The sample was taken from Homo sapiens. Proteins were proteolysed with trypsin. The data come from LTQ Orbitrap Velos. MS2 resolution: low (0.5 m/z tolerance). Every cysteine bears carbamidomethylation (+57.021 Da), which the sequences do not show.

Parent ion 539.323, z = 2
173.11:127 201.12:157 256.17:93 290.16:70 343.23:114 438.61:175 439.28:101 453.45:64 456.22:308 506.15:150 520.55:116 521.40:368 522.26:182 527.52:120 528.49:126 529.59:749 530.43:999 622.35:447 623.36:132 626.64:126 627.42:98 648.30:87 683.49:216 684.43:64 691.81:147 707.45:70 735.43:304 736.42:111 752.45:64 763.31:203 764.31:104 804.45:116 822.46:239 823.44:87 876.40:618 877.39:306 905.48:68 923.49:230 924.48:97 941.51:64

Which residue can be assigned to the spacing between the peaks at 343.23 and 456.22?
Gap of 112.99 observed, consistent with residue mass 113.08 for leucine or isoleucine (L/I).

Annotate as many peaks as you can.
256.17 is y2, 343.23 is y3, 456.22 is y4, 622.35 is b5, 735.43 is b6, 822.46 is b7, 923.49 is b8, 439.28 is y4-NH3, 804.45 is b7-H2O, 905.48 is b8-H2O, 707.45 is a6, 530.43 is precursor-H2O^2, 623.36 is b5 13C, 736.42 is b6 13C, 823.44 is b7 13C, 924.48 is b8 13C

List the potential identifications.
1) R[Label:13C(6)15N(4)]INVELSTK[Label:13C(6)15N(2)] (confident)

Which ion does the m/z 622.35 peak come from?
m/z 622.35 is identified as b5, representing the first 5 residues (RINVE), charge 1+.